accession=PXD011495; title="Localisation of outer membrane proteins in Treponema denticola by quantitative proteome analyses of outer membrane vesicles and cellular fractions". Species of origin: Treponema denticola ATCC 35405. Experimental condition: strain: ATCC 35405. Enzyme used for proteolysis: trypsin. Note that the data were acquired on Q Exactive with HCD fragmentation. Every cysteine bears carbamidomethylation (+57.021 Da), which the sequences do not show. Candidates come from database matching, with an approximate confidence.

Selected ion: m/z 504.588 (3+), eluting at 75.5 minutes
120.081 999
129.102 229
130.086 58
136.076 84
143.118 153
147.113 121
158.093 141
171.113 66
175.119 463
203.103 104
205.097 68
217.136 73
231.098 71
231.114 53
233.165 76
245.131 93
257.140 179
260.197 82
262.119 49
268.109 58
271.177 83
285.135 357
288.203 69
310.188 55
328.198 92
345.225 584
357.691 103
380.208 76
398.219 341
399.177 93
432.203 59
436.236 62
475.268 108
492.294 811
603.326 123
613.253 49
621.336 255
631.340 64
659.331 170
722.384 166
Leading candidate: IFHFGGMTEFGIR
ID confidence: 0.99
Other candidates: none
Intensity explained: 84% | Backbone bonds with an ion: 8 of 12 | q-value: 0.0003 | From protein: Uncharacterized protein (TDE_1231, Q73NC4) | Position in protein: 86-98 | Species: Treponema denticola | Measured neutral mass: 1510.742 Da
Identified fragments: 120.081 = imm(F); 492.294 = y4; 345.225 = y3; 175.119 = y1; 285.135 = int(FH); 398.219 = b3; 621.336 = y5; 257.140 = int(FH-CO); 659.331 = b6; 722.384 = y6; 143.118 = int(GI-CO); 158.093 = y1-NH3; 603.326 = y5-H2O; 475.268 = y4-NH3; 203.103 = int(TE-CO); 399.177 = int(HFGG); 328.198 = y3-NH3; 271.177 = y2-NH3; 233.165 = a2; 380.208 = b3-H2O; 231.098 = int(TE); 288.203 = y2; 205.097 = int(FG); 171.113 = int(GI); 631.340 = a6; 432.203 = int(FHF); 262.119 = int(FGG)